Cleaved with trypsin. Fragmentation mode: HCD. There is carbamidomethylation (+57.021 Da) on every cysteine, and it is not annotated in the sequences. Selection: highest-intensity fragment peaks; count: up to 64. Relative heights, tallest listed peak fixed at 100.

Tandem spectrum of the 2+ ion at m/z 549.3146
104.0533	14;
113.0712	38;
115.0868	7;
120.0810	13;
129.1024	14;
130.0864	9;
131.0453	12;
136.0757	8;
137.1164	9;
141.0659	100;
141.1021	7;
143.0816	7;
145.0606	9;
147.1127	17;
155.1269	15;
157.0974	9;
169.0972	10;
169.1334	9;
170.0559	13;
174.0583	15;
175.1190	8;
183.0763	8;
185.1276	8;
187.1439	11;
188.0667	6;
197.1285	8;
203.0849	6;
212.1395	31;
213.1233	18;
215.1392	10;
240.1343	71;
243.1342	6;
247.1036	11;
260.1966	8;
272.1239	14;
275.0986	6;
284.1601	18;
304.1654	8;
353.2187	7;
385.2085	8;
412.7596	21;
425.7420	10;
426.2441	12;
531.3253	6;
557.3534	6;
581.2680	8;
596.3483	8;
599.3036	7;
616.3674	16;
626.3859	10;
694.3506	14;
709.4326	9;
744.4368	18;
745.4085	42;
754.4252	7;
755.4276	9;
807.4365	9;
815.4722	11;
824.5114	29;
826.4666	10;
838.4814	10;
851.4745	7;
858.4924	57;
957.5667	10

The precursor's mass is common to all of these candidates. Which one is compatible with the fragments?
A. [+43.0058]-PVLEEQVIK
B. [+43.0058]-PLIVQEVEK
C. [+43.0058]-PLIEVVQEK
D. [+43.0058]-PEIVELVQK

Option A. For the b and y ions, the match counts are 9 for A, 3 for B, 3 for C and 4 for D.

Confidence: near certain, 99%
Matched peaks:
147.1127,y1
260.1966,y2
616.3674,y5
745.4085,y6
858.4924,y7
957.5667,y8
141.0659,b1
240.1343,b2
353.2187,b3
129.1024,y1-18
130.0864,y1-17
113.0712,a1
212.1395,a2
215.1392,int LE-28
243.1342,int LE